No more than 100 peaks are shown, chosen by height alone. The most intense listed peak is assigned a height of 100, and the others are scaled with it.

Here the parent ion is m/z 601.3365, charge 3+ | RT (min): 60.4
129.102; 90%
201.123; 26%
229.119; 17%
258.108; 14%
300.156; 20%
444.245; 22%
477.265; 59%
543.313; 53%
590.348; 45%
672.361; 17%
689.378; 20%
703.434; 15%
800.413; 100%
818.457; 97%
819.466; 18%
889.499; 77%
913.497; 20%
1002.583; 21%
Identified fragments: y4 477.265, y5 590.348, y6 703.434, y7 818.457, y8 889.499, y9 1002.583, b4 444.245, b5 543.313, b6 672.361, b7 800.413, b8 913.497, y1-H2O 129.102, internal DL-CO 201.123, internal DL 229.119, internal EQ 258.108, internal LAD 300.156, y7+i 819.466
Candidate: KSDLVEQLADLIDSKK
Match confidence: very high
Mods: none; Formula: C78H136N20O28; Monoisotopic mass: 1800.9833 Da; Intensity explained: 97%; Bond coverage: 9 of 15; Measured neutral mass: 1800.988 Da; Order not fixed by the main ion series: K1-L4, D13-K16

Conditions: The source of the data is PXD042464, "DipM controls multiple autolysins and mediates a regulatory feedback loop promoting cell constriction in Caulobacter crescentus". Sample from Caulobacter vibrioides. The sample: strain: NA1000 derivative; material: cells; extract: anti-FLAG co-immunoprecipitation after formaldehyde crosslinking. enzyme=trypsin. The measurements used Q Exactive Plus as the mass spectrometer and HCD for fragmentation.